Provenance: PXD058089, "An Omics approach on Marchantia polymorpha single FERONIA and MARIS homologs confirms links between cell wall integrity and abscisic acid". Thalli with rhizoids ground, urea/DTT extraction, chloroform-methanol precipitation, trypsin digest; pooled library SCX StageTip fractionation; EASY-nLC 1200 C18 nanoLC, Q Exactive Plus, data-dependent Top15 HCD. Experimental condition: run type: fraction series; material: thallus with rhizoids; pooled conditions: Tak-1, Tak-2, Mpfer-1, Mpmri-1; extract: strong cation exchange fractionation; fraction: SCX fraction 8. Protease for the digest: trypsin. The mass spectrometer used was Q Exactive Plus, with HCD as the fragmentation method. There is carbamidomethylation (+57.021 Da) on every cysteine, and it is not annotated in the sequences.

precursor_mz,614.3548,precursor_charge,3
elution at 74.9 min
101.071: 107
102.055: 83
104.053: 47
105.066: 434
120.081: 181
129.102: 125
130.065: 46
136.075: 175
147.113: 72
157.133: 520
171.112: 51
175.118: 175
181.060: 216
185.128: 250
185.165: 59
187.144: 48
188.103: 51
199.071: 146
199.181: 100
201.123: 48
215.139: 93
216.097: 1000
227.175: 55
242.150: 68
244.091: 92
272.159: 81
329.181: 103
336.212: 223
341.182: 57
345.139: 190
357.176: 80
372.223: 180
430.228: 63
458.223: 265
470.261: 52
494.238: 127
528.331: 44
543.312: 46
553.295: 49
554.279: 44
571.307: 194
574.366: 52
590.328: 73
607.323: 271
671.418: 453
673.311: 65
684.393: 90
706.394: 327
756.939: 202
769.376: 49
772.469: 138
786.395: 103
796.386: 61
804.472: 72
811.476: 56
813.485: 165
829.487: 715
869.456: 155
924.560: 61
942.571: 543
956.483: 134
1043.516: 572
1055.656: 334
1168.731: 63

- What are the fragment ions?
  101.07: imm. Q
171.11: int. IG
175.12: y1
187.14: int. IT-CO
188.10: a2
199.07: b2-NH3
199.18: int. II-CO
215.14: int. IT
216.10: b2
227.18: int. II
242.15: int. QI
244.09: int. DQ
272.16: int. IGT
329.18: b3
336.21: y6^2
345.14: int. TDQ
357.18: int. DQI
430.23: b4
458.22: int. QITD
470.26: int. DQII
528.33: y10^2
574.37: y5
671.42: y6
673.31: b6
756.94: y14^2
769.38: b7-NH3
772.47: y7
786.40: b7
804.47: y15-H2O^2
811.48: y8-H2O
813.49: y15^2
829.49: y8
924.56: y9-H2O
942.57: y9
1055.66: y10
1168.73: y11

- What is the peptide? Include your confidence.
  SQITDQIIIGTPGTLKR
Match confidence: 0.99

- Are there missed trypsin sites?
  Number missed: 1, directly after K16.